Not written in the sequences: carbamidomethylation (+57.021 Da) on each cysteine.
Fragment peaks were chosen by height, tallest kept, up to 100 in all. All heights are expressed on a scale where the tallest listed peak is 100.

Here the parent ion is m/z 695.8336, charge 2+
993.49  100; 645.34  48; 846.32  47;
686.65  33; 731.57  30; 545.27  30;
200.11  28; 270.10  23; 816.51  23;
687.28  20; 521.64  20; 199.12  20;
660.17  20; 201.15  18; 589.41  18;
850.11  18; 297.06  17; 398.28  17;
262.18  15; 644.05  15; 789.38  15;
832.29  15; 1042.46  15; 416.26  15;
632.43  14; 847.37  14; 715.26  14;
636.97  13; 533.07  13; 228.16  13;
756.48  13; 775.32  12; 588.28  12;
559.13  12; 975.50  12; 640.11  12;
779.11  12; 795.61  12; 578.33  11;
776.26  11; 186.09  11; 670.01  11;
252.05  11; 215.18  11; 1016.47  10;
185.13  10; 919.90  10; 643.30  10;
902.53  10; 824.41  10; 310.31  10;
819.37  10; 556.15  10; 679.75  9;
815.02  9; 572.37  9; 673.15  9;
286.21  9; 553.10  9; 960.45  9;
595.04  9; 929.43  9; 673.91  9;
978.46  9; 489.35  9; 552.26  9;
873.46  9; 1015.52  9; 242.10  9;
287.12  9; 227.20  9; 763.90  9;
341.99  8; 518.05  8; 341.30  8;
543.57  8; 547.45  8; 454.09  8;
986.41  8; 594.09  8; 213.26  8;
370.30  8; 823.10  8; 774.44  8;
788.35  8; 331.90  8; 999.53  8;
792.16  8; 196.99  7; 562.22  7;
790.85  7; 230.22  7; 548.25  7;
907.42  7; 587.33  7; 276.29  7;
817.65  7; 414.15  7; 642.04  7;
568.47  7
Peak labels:
mz,ion
416.26,y(4)
993.49,y(9)
645.34,y(12)^2
199.12,b(2)
270.10,b(3)
252.05,b(3)-18
242.10,a(3)
370.30,a(4)
398.28,b(4) or y(4)-18
545.27,y(5) or b(5)
643.30,b(6)-17 or y(6)-17
731.57,y(7) or b(7)
846.32,y(8) or b(8)
975.50,b(9) or y(9)-18
686.65,p-18^2
Possible identities:
- TPAQFDADELRGA (confident, 99%)
Modified residues: none
Elemental formula: C59H91N17O22
Theoretical neutral mass: 1389.6525 Da
Mass error: +0.1 ppm
Bond coverage: 5 of 12
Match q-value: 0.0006
Protein: Annexin A1 (Anxa1, P10107)
Position in protein: 114-126
Taxon: Mus musculus
Neutral mass: 1389.653 Da
Order not fixed by the main ion series: F5-E9, L10-A13

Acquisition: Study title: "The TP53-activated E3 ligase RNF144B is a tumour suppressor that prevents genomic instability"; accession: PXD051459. Taxonomy: Mus musculus. The study asks which proteins the TP53 target E3 ubiquitin ligase RNF144B controls during suppression of transformation. Oncogene-expressing (E1A and HRas G12V) mouse embryonic fibroblasts carrying a control shRNA against Renilla luciferase or an shRNA against Rnf144b were compared by label-free steady-state proteomics in three biological replicates each. Recorded for this sample: material: oncogene-expressing (E1A, HRas G12V) mouse embryonic fibroblasts; genotype: Rnf144b knockdown (shRNA); medium: DMEM with 10% FBS. Proteins were digested with trypsin. Recorded with HCD fragmentation (instrument: Orbitrap Eclipse). Fragment tolerance: 0.5 m/z.